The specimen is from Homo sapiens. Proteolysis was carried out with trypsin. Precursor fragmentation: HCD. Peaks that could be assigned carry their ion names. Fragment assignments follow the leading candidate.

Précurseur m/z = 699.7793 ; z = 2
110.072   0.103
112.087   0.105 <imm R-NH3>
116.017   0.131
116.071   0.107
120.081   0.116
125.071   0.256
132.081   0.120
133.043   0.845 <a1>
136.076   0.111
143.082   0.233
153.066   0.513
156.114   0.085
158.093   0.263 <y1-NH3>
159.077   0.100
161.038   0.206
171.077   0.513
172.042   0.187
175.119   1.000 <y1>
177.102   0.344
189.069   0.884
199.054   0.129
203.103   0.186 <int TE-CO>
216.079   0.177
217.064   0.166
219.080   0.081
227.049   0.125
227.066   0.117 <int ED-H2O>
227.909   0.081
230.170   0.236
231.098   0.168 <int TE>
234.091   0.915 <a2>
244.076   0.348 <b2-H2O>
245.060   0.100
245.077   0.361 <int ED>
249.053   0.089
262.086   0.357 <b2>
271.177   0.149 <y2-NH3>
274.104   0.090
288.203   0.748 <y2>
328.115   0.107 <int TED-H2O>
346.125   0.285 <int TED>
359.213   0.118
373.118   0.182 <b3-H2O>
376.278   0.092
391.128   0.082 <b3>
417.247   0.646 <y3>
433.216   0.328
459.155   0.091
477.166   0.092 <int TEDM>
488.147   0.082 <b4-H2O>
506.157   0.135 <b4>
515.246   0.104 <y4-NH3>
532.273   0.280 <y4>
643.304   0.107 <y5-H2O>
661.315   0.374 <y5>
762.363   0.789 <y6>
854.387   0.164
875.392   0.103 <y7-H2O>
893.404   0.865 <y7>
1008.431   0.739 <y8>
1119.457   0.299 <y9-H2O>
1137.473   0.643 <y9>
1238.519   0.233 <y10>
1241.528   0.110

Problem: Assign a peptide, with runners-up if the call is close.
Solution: {"C(cam)TEDMTEDELR": "99%"}

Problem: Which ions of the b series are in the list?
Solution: b2, b3 and b4.

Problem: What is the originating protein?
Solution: TAR DNA-binding protein 43 (TARDBP, Q13148), residues 198 to 208.